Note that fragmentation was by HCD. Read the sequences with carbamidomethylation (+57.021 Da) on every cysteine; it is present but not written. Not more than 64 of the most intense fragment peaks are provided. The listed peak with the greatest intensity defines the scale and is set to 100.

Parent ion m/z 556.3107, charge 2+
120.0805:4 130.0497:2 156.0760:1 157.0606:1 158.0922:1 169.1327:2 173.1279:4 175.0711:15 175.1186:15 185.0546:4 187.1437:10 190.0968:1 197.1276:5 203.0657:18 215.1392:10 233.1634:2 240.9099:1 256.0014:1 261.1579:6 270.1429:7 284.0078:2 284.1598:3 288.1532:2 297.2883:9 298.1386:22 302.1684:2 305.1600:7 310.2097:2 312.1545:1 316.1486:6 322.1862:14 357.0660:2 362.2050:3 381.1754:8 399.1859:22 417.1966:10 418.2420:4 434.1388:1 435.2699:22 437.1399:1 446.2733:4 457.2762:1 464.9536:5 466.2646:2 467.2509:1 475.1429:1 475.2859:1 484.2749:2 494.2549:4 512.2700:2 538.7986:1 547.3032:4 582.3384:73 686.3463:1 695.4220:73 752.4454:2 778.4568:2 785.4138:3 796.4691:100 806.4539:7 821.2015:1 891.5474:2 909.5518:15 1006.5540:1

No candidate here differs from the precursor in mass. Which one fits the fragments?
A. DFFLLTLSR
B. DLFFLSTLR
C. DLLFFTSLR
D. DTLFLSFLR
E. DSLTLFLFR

Answer E: DSLTLFLFR. b and y ion matches: 1 for A, 1 for B, 1 for C, 2 for D and 10 for E.

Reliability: 99%
Peak annotations: 120.0805 imm(F); 158.0922 y(1)-NH3; 175.0711 a(2); 175.1186 y(1); 185.0546 b(2)-H2O; 187.1437 int(LT-CO); 197.1276 int(LT-H2O); 203.0657 b(2); 215.1392 int(LT); 233.1634 int(LF-CO); 261.1579 int(LF); 284.1598 int(SLT-H2O); 288.1532 a(3); 298.1386 b(3)-H2O; 302.1684 int(SLT); 305.1600 y(2)-NH3; 316.1486 b(3); 322.1862 y(2); 362.2050 int(TLF); 399.1859 b(4)-H2O; 417.1966 b(4); 418.2420 y(3)-NH3; 435.2699 y(3); 446.2733 y(7)-H2O²⁺; 512.2700 b(5)-H2O; 547.3032 p-H2O²⁺; 582.3384 y(4); 695.4220 y(5); 778.4568 y(6)-H2O; 796.4691 y(6); 891.5474 y(7)-H2O; 909.5518 y(7)